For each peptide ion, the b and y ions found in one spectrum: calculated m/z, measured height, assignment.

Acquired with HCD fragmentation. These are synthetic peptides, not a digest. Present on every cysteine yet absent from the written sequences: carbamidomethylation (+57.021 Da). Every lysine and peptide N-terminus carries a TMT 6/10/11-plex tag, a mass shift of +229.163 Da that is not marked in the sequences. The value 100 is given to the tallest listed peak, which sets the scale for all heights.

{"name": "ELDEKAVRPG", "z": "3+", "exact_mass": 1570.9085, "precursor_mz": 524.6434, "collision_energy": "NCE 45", "msms": [[173.092, 100, "y2"], [329.193, 16, "y3"], [359.213, 51, "b1"], [428.262, 8, "y4"], [428.782, 14, "y6++"], [472.297, 18, "b2"], [493.303, 40, "y7++"], [499.299, 14, "y5"], [537.316, 53, "b5++"], [550.817, 7, "y8++"], [572.834, 36, "b6++"], [587.324, 60, "b3"], [607.359, 14, "y9++"], [622.369, 15, "b7++"], [716.366, 13, "b4"], [985.599, 1, "y7"], [1100.626, 2, "y8"], [1213.710, 1, "y9"]]}

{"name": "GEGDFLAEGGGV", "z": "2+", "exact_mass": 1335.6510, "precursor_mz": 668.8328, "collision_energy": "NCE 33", "msms": [[118.086, 13, "y1"], [175.108, 32, "y2"], [232.129, 11, "y3"], [289.151, 18, "y4"], [416.234, 4, "b2"], [418.193, 11, "y5"], [489.230, 6, "y6"], [588.283, 40, "b4"], [735.351, 100, "b5"], [848.435, 88, "b6"], [919.472, 60, "b7"], [1048.515, 35, "b8"], [1105.536, 12, "b9"], [1162.558, 6, "b10"], [1219.579, 5, "b11"]]}

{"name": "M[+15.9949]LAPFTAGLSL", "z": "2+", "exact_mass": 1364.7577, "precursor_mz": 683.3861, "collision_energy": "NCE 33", "msms": [[132.102, 7, "y1"], [219.134, 43, "y2"], [332.218, 3, "y3"], [377.206, 5, "b1"], [460.277, 2, "y5"], [490.290, 11, "b2"], [561.327, 100, "b3"], [658.380, 2, "b4"], [805.445, 26, "y8"], [906.496, 14, "b6"], [977.533, 9, "b7"], [1034.554, 51, "b8"], [1147.638, 4, "b9"]]}

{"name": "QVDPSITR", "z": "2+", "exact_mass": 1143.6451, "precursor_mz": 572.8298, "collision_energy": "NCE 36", "msms": [[175.119, 13, "y1"], [276.167, 2, "y2"], [358.229, 8, "b1"], [389.251, 7, "y3"], [457.297, 4, "b2"], [572.324, 92, "b3"], [573.336, 100, "y5"], [688.362, 2, "y6"], [756.409, 7, "b5"], [787.431, 2, "y7"], [869.493, 3, "b6"], [970.541, 3, "b7"]]}